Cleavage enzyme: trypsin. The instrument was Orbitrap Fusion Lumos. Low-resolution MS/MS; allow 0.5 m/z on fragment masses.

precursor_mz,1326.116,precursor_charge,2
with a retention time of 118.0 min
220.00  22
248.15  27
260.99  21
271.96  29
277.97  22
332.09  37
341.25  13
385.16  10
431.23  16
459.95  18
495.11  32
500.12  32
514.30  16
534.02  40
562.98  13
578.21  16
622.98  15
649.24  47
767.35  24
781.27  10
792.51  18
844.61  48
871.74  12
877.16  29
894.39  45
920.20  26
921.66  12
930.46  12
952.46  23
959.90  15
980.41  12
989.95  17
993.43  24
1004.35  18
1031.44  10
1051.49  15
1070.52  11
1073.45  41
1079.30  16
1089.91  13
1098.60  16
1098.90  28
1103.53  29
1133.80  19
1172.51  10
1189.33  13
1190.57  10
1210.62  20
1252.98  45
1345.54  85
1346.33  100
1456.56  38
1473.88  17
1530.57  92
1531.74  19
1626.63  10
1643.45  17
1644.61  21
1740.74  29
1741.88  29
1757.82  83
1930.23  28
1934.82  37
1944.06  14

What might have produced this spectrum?
  GAVPYAYTANLGQPDEPDYEDIPR	99%

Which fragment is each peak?
y2 = 271.96; y3 = 385.16; y4 = 500.12; y6 = 792.51; y8 = 1004.35; y11 = 1345.54; y13 = 1530.57; y15 = 1757.82; b9 = 894.39; y12-NH3 = 1456.56; y14-NH3 = 1626.63; y15-NH3 = 1740.74; y19-H2O++ = 1073.45; b11-H2O = 1103.53; a10 = 980.41; y13 iso1 = 1531.74; y15-NH3 iso1 = 1741.88

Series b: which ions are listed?
b9.

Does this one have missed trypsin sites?
There are none.